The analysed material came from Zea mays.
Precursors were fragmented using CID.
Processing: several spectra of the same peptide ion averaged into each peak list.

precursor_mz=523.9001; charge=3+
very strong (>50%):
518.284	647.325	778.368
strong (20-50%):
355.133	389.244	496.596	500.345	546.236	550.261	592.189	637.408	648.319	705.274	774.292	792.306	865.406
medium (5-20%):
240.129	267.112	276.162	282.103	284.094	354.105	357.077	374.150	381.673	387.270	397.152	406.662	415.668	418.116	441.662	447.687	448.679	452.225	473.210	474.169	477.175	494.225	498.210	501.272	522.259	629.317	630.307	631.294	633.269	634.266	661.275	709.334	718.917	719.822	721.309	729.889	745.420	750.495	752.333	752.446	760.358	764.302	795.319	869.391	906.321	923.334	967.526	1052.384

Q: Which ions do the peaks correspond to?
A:
* 276.162 = y2
* 389.244 = y3
* 518.284 = y4
* 647.325 = y5
* 778.368 = y6
* 865.406 = y7
* 719.822 = y11²⁺
* 592.189 = b4
* 705.274 = b5
* 792.306 = b6
* 923.334 = b7
* 1052.384 = b8
* 629.317 = y5-H2O
* 630.307 = y5-NH3
* 760.358 = y6-H2O
* 774.292 = b6-H2O
* 267.112 = a2
* 764.302 = a6
* 473.210 = internal EEIT
* 498.210 = internal HC(cam)IS
* 648.319 = y5 13C

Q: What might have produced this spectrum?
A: MYHC(cam)ISMEEITR - confident, 99%

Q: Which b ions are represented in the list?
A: b4, b5, b6, b7 and b8.

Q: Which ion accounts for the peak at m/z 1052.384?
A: m/z 1052.384 is b8: the first 8 residues (MYHCISME), charge 1+.

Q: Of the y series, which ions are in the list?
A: y2, y3, y4, y5, y6, y7 and y11.